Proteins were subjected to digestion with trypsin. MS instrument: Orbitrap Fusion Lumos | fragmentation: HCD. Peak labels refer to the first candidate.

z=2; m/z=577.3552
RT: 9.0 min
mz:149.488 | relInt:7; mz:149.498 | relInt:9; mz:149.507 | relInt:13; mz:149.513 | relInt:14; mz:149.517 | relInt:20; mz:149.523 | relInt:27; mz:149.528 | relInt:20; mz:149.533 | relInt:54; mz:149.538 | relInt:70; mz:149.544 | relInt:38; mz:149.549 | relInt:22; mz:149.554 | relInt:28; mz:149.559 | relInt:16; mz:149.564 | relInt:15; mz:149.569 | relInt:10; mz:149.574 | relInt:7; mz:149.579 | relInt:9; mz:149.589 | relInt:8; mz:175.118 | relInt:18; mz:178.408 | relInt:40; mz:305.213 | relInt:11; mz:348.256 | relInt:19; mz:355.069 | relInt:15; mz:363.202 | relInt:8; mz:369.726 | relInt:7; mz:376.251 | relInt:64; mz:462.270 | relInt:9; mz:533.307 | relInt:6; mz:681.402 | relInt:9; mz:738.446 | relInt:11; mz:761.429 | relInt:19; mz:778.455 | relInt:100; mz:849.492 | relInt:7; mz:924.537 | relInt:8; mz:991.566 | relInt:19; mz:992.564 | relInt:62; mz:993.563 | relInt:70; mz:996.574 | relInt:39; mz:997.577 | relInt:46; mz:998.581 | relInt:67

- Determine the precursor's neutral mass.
  1152.696 Da, from (m/z − 1.00728) × 2.

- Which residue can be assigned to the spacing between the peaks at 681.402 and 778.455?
  The spacing comes out at 97.053. That corresponds to proline (P), residue mass 97.053.

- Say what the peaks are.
  175.118 → y1
305.213 → intact tag
348.256 → a1
363.202 → int PPPA
376.251 → b1
462.270 → int PPPAV
533.307 → int PPPAVA
681.402 → y7
738.446 → b5
761.429 → y8-NH3
778.455 → y8

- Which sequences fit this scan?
  1) (tmtpro)-APPPAVAAR - 0.99

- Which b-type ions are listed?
  b1 and b5.